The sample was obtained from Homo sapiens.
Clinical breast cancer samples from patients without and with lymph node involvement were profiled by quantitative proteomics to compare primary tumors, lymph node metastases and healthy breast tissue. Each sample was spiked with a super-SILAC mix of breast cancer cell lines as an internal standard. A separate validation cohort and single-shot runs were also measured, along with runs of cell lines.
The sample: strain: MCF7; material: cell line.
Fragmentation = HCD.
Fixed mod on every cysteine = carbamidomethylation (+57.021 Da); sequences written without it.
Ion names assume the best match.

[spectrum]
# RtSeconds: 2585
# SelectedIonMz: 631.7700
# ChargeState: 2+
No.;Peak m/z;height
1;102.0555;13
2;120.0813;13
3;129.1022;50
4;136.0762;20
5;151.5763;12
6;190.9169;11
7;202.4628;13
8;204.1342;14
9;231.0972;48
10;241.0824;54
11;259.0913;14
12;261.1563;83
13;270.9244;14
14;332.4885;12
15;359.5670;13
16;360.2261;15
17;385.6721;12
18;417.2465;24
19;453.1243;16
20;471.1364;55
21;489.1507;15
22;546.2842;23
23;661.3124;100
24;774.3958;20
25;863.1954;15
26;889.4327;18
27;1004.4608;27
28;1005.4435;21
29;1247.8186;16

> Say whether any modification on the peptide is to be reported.
No, none to report.

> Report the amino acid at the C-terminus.
Residue: lysine (K).

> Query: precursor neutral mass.
In daltons, 1261.525, from (m/z − 1.00728) × 2.

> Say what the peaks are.
y2 +GK at 204.1342 | y3 +G at 261.1563 | y4 +V at 360.2261 | y5 +G at 417.2465 | y6 +E at 546.2842 | y7 +D at 661.3124 | y8 +L at 774.3958 | y9 +D at 889.4327 | y10 +D at 1004.4608 | b2 +EE at 259.0913 | b4 +DD at 489.1507 | y1-H2O at 129.1022 | b2-H2O at 241.0824 | b4-H2O at 471.1364 | a1 at 102.0555 | a2 at 231.0972

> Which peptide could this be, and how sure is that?
EEDDLDEGVGGK, 0.90

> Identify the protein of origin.
General transcription factor 3C polypeptide 1 (GTF3C1, Q12789), residues 1618 to 1629.

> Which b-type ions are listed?
b2 and b4.

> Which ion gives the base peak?
mz=661.3124; ion=y7; description=the last 7 residues (DEGVGGK), charge 1+